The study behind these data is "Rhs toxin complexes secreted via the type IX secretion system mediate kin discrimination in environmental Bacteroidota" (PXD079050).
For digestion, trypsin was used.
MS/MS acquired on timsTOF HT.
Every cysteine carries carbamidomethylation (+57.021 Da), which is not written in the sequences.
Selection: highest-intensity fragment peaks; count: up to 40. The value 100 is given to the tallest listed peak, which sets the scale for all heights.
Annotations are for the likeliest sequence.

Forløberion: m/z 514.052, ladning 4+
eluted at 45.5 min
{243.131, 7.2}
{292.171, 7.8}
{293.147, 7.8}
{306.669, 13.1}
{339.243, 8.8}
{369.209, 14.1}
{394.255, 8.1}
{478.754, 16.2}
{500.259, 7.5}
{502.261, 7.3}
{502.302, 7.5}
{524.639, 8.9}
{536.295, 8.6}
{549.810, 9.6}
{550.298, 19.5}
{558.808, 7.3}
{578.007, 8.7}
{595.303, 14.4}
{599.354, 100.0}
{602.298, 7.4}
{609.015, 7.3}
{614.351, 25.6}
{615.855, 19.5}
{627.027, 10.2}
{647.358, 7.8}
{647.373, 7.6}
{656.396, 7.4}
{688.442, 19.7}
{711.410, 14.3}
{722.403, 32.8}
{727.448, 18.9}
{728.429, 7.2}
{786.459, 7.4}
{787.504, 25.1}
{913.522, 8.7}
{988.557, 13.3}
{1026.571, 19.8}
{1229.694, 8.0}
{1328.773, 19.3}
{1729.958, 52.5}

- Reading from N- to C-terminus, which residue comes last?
  Arginine (R).

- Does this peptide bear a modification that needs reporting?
  Modifications to report: none.

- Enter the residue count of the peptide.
  Residues: 18.

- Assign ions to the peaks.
  m/z 292.171: y(7)+++
m/z 502.302: y(4)+
m/z 524.639: y(13)+++
m/z 549.810: y(9)-H2O++
m/z 550.298: y(9)-NH3++
m/z 558.808: y(9)++
m/z 599.354: y(5)+
m/z 627.027: b(17)+++
m/z 647.373: y(17)+++
m/z 722.403: y(12)++
m/z 727.448: y(6)+
m/z 786.459: y(13)++
m/z 913.522: y(16)-NH3++
m/z 988.557: y(8)+
m/z 1229.694: y(10)+
m/z 1328.773: y(11)+
m/z 1729.958: y(15)+

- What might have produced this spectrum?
  LPIGTKDVLQNFKPDVIR (99%)